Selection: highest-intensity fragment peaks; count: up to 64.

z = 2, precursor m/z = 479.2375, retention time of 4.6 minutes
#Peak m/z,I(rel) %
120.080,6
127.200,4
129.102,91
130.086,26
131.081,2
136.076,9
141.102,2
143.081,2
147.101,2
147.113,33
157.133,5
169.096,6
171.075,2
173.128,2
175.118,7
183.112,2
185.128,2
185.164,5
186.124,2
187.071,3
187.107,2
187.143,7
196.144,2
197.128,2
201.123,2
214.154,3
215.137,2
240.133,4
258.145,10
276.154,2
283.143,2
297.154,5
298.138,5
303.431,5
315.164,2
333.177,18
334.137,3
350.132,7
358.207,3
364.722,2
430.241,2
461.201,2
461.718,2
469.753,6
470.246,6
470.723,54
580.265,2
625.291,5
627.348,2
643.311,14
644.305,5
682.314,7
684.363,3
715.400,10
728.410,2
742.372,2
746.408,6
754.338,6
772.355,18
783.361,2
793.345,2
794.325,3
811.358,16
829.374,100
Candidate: KGEYFGEK (99%)
Modifications: none
Elemental formula: C44H64N10O14
Mass error: +0.1 ppm
Species: Stylophora pistillata
Observed mass: 956.460 Da
Residues whose order the peaks leave open: Y4-F5
Fragment annotation: {"y1": 147.113, "y2": 276.154, "y3": 333.177, "y5": 643.311, "y6": 772.355, "y7": 829.374, "b2": 186.124, "b3": 315.164, "b5": 625.291, "b6": 682.314, "b7": 811.358, "y1-H2O": 129.102, "y1-NH3": 130.086, "y2-H2O": 258.145, "y6-H2O": 754.338, "b2-NH3": 169.096, "b3-H2O": 297.154, "b3-NH3": 298.138, "b4-NH3": 461.201, "b7-H2O": 793.345, "b7-NH3": 794.325, "parent-NH3(2+)": 470.723, "GE internal": 187.071, "F immonium": 120.080, "Y immonium": 136.076}

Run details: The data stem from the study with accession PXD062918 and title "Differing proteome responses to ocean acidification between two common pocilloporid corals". Species sampled: Stylophora pistillata. Sample details: material: whole body tissue; treatment: seawater pCO2 ~480 ppm (control); time: 62 days; medium: seawater at 28 C; method: Q Exactive HF, label-free. Peptides were produced with trypsin as the protease. Method used for fragmentation: HCD.